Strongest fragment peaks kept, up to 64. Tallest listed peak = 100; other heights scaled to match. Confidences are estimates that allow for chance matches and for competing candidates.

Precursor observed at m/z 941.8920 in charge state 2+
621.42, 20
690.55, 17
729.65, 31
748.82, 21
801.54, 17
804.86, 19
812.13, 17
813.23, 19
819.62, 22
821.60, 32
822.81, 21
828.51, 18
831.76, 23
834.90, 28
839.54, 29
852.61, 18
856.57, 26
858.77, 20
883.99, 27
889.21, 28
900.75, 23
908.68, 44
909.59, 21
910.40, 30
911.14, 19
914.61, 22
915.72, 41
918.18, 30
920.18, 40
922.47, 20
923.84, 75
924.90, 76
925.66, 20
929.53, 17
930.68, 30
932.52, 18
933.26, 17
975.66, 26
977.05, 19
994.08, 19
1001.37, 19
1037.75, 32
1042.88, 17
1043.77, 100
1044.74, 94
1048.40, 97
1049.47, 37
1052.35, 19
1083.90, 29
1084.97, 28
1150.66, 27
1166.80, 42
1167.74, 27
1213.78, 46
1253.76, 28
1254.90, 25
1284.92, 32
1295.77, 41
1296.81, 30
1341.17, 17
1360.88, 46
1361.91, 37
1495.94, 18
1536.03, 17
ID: EEEAEEEEDEEAGFLK [fairly confident, 90%]
Theoretical neutral mass: 1881.7640 Da
Matched intensity: 18%
Cleavages seen: 6 of 15
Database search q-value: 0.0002
Protein: Sugar phosphate transporter domain-containing protein (SELMODRAFT_417508, D8S2G2)
Location: 326-341
Taxon: Selaginella moellendorffii
Precursor neutral mass: 1881.769 Da
Identified fragments:
621.42, 20 ?
690.55, 17 ?
729.65, 31 ?
748.82, 21 y13^2+
801.54, 17 ?
804.86, 19 ?
812.13, 17 ?
813.23, 19 y14^2+
819.62, 22 ?
821.60, 32 ?
822.81, 21 ?
828.51, 18 b7-18
831.76, 23 ?
834.90, 28 ?
839.54, 29 ?
852.61, 18 ?
856.57, 26 ?
858.77, 20 ?
883.99, 27 ?
889.21, 28 ?
900.75, 23 ?
908.68, 44 y8
909.59, 21 y8 M+1
910.40, 30 ?
911.14, 19 ?
914.61, 22 ?
915.72, 41 ?
918.18, 30 ?
920.18, 40 ?
922.47, 20 ?
923.84, 75 ?
924.90, 76 ?
925.66, 20 ?
929.53, 17 ?
930.68, 30 ?
932.52, 18 ?
933.26, 17 p-18^2+
975.66, 26 b8
977.05, 19 ?
994.08, 19 ?
1001.37, 19 ?
1037.75, 32 y9
1042.88, 17 ?
1043.77, 100 ?
1044.74, 94 ?
1048.40, 97 ?
1049.47, 37 ?
1052.35, 19 ?
1083.90, 29 ?
1084.97, 28 ?
1150.66, 27 ?
1166.80, 42 y10
1167.74, 27 y10 M+1
1213.78, 46 ?
1253.76, 28 ?
1254.90, 25 ?
1284.92, 32 ?
1295.77, 41 y11
1296.81, 30 y11 M+1
1341.17, 17 ?
1360.88, 46 ?
1361.91, 37 ?
1495.94, 18 y13
1536.03, 17 ?

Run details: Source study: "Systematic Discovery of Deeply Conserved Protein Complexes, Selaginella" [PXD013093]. Taxon: Selaginella moellendorffii. Conditions of this sample: run type: fraction series; material: green tissue; extract: native protein extract, size exclusion chromatography; fraction: SEC fraction 05. The peptides come from proteins digested with trypsin. Analysis was carried out on Orbitrap Fusion Lumos. The fragment scans are low resolution (about ±0.5 m/z).